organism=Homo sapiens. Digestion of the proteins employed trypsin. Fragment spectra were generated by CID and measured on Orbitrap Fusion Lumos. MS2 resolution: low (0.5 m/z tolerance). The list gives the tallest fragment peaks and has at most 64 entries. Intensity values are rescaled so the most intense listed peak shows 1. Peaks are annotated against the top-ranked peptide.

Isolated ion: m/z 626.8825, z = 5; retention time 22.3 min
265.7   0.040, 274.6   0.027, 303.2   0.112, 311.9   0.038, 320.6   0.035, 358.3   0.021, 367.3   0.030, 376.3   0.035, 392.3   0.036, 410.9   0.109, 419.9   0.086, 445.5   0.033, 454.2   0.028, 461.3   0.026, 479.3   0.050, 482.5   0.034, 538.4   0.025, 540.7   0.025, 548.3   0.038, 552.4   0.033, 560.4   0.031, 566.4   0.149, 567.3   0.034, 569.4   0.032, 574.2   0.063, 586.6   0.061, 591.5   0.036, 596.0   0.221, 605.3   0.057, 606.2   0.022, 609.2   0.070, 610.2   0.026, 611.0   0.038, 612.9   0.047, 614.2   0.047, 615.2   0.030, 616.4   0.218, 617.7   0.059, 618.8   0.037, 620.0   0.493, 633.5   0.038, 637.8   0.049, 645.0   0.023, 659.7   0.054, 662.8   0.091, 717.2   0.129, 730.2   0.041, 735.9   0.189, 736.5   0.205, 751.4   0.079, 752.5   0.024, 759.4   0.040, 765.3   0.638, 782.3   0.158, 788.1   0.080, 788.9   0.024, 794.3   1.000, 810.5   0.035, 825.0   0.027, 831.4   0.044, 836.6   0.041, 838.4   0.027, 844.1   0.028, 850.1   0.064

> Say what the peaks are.
782.3 -> y15(2+), 662.8 -> y19(3+), 717.2 -> y20(3+), 765.3 -> y22(3+), 794.3 -> y23(3+), 392.3 -> b1, 479.3 -> b2, 566.4 -> b3, 751.4 -> b5, 838.4 -> b6, 419.9 -> b6(2+), 538.4 -> a3, 752.5 -> b5 M+1

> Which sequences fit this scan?
1. (tmtpro)-SSSGQSSGYTQHGSGSGHSSSYEQHGSR - confident

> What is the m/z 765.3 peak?
The peak at m/z 765.3 belongs to y22(3+), i.e. the last 22 residues (SGYTQHGSGSGHSSSYEQHGSR), charge 3+.

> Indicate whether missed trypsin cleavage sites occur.
No missed sites.